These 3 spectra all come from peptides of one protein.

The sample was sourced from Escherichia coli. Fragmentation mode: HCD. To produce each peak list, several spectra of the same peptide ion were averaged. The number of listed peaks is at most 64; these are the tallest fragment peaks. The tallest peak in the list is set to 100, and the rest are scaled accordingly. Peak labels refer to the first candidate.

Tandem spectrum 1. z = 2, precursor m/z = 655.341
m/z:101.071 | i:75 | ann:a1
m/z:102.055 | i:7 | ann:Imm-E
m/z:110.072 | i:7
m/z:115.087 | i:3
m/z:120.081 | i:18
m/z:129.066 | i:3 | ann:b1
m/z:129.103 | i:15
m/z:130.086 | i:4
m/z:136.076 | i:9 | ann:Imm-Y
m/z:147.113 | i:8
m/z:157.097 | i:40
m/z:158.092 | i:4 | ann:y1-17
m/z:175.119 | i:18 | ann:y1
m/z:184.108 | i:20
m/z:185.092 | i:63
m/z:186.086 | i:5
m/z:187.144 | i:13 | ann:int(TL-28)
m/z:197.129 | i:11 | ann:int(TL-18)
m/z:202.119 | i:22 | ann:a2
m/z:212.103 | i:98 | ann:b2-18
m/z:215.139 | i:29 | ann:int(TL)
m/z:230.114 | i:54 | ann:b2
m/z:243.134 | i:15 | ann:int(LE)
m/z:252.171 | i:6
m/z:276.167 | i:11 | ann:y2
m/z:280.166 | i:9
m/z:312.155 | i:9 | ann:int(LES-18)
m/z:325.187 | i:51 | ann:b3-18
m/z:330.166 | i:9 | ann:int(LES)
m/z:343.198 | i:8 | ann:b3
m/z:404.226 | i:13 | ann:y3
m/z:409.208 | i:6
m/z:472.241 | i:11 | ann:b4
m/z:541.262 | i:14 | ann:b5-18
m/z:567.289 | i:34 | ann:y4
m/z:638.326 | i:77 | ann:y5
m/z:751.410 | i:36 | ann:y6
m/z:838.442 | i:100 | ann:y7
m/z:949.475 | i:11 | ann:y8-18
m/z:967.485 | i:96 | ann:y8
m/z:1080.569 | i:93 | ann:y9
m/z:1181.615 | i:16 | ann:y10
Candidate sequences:
* (+57.02)-ATLESIAYQTR (confidence 0.99)

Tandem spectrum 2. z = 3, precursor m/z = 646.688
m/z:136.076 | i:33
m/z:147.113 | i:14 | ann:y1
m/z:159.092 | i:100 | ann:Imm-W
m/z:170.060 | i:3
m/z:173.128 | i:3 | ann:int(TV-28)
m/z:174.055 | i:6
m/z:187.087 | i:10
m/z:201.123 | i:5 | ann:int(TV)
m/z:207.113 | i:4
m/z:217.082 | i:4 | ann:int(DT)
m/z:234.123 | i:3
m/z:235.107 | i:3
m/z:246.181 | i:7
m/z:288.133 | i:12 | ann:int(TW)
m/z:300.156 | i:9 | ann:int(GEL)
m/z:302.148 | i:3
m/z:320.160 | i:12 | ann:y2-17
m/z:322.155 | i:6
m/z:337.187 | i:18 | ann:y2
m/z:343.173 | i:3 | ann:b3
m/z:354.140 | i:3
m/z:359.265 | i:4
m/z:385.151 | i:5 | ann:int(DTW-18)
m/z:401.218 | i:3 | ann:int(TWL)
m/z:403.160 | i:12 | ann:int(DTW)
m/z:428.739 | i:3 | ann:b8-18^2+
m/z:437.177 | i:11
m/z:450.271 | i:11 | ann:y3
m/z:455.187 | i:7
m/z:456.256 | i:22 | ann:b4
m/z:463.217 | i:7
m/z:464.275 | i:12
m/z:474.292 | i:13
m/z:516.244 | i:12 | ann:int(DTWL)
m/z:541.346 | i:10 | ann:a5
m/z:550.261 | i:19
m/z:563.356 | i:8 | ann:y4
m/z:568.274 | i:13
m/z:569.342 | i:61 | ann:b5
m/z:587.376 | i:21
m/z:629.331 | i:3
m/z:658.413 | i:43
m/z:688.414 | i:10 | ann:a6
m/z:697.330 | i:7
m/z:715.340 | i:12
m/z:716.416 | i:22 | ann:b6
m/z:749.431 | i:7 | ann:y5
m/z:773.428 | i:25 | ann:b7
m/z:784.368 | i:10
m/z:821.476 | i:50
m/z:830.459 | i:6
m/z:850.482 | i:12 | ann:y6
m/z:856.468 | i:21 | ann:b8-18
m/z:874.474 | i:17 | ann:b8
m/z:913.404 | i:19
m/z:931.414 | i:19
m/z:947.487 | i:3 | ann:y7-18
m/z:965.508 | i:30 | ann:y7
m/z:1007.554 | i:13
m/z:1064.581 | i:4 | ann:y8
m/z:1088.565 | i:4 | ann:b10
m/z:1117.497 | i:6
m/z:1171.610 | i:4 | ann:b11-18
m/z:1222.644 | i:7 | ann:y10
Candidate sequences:
* RGELLFGTVDTWLIW(+3.99)K (confidence 0.99)

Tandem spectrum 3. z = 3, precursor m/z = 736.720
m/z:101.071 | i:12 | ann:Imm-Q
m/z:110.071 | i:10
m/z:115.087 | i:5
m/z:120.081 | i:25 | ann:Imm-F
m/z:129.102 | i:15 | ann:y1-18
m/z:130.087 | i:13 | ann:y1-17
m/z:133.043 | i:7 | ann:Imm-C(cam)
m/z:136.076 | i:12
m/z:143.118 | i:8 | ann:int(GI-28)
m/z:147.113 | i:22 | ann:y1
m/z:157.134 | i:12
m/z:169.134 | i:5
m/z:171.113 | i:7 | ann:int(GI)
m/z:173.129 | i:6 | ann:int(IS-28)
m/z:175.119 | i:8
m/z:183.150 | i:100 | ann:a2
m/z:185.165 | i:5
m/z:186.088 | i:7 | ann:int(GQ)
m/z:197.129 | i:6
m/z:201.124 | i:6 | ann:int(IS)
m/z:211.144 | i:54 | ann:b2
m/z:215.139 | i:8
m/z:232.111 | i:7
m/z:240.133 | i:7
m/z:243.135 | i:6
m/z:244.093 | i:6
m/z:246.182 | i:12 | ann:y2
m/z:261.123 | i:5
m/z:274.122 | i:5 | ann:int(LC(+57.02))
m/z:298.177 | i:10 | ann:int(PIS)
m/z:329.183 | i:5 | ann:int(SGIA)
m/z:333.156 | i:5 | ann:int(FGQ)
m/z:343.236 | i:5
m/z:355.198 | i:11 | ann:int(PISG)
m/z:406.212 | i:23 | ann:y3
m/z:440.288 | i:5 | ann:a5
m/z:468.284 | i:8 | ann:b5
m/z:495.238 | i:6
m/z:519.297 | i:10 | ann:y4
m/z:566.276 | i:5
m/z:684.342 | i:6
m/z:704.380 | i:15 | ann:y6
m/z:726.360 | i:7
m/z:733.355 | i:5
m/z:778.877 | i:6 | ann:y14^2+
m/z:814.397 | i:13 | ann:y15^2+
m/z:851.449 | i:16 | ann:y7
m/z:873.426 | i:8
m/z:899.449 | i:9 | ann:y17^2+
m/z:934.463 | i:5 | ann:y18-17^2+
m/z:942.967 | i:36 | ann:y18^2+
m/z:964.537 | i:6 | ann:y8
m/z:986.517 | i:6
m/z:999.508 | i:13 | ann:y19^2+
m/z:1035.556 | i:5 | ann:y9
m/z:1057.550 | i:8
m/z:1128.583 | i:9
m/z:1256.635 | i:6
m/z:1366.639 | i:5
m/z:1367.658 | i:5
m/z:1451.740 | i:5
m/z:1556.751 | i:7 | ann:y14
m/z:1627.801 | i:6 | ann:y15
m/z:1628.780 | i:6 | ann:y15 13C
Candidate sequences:
* IPISGIAGDQQAALFGQLC(+57.02)VK with a sodium ion in place of a proton (+21.982 Da); the site is not settled (confidence 0.99)

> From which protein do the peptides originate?
Glycerol kinase (glpK, P0A6F3).

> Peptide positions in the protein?
RGELLFGTVDTWLIWK (158-173), IPISGIAGDQQAALFGQLCVK (238-258), ATLESIAYQTR (380-390).

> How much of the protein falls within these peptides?
48 of 502 residues covered (10%).